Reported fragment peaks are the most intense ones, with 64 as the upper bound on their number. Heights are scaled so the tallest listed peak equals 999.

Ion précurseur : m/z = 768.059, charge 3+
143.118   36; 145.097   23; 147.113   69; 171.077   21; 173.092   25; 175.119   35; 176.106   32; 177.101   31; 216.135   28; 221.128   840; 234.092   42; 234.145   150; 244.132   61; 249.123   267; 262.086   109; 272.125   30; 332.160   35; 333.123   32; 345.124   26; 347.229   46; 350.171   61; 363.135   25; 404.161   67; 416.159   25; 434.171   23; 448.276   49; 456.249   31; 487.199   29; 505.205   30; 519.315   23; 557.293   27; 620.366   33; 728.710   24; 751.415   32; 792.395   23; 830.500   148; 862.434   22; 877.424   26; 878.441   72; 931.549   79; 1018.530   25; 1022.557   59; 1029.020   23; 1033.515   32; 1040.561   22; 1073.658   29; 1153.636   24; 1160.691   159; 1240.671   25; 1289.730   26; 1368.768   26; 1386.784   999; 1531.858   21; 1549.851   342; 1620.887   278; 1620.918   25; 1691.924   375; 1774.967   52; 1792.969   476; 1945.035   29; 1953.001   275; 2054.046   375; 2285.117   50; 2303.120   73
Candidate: TFTC(cam)TAAYPESK(me)TPLTATLSK (90%)
Modifications: carbamidomethylation on C4 and methylation on K12; Monoisotopic mass: 2301.1562 Da; Intensity explained: 87%; Bonds covered: 18 of 20; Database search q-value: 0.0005; Measured neutral mass: 2301.155 Da; Stretches of unproven order: T1-F2, P14-L15
Assigned peaks: {"y1": 147.113, "y2": 234.145, "y3": 347.229, "y4": 448.276, "y5": 519.315, "y6": 620.366, "y8": 830.500, "y9": 931.549, "y10": 1073.658, "y11": 1160.691, "y12": 1289.730, "y13": 1386.784, "y14": 1549.851, "y15": 1620.887, "y16": 1691.924, "y17": 1792.969, "y18": 1953.001, "y19": 2054.046, "b2": 249.123, "b3": 350.171, "y2-H2O": 216.135, "y13-H2O": 1368.768, "y17-H2O": 1774.967, "y19-H2O++": 1018.530, "b3-H2O": 332.160, "a2": 221.128, "internal TA-CO": 145.097, "internal TA": 173.092, "internal TC(cam)-CO": 234.092, "internal TAA": 244.132, "internal TC(cam)": 262.086, "internal C(cam)TA": 333.123, "internal TC(cam)T-H2O": 345.124, "internal TC(cam)T": 363.135, "internal C(cam)TAA": 404.161, "internal TC(cam)TA": 434.171, "internal PESK(me)": 456.249, "internal PESK(me)T": 557.293}

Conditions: The specimen is from Homo sapiens. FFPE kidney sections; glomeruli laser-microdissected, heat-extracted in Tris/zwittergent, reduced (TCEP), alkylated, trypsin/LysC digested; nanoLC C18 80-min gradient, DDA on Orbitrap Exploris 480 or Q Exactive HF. Sample details: material: laser-microdissected glomeruli (FFPE kidney biopsy); clinical group: C3 glomerulonephritis. Digestion was done with trypsin.